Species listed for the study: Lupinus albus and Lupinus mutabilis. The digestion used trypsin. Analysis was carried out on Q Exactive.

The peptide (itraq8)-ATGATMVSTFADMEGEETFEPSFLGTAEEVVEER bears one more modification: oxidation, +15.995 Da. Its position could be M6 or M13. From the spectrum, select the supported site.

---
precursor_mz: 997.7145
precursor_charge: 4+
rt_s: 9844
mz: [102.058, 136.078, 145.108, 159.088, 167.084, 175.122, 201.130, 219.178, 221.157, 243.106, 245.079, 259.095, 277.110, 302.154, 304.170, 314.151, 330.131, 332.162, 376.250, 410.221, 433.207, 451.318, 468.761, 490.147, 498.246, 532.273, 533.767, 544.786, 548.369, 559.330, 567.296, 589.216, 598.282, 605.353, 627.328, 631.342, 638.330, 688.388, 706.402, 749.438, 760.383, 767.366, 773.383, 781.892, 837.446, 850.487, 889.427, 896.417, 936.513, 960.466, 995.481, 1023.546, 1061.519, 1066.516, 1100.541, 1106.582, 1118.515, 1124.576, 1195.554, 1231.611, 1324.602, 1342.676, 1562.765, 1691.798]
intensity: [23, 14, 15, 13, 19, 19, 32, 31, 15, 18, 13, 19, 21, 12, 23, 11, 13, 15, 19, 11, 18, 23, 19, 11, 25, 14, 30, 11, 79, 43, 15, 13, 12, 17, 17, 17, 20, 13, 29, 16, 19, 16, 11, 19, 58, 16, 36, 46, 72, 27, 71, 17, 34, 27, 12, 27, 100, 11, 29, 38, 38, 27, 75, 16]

The site is M13: (itraq8)-ATGATMVSTFADM(ox)EGEETFEPSFLGTAEEVVEER. ion(s): b_6 at 837.446, b_7 at 936.513 and b_11 at 1342.676 | fits: M13 | does not fit: M6.

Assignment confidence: 99%
Labelled peaks: 1118.515 [y_10], 1562.765 [y_14], 936.513 [b_7], 837.446 [b_6], 1231.611 [y_11], 889.427 [y_7], 1061.519 [y_9], 706.402 [b_5], 1106.582 [b_9-H2O], 1342.676 [b_11], 960.466 [y_8], 781.892 [y_14^2], 259.095 [internal EE], 175.122 [y_1], 376.250 [b_1], 760.383 [y_6], 433.207 [y_3], 605.353 [b_4], 631.342 [y_5], 1023.546 [b_8], 1691.798 [y_15], 332.162 [internal TMV], 532.273 [y_4], 688.388 [b_5-H2O], 330.131 [internal AEE], 1100.541 [y_10-H2O], 1124.576 [b_9], 314.151 [internal TMV-H2O], 773.383 [y_14-NH3^2]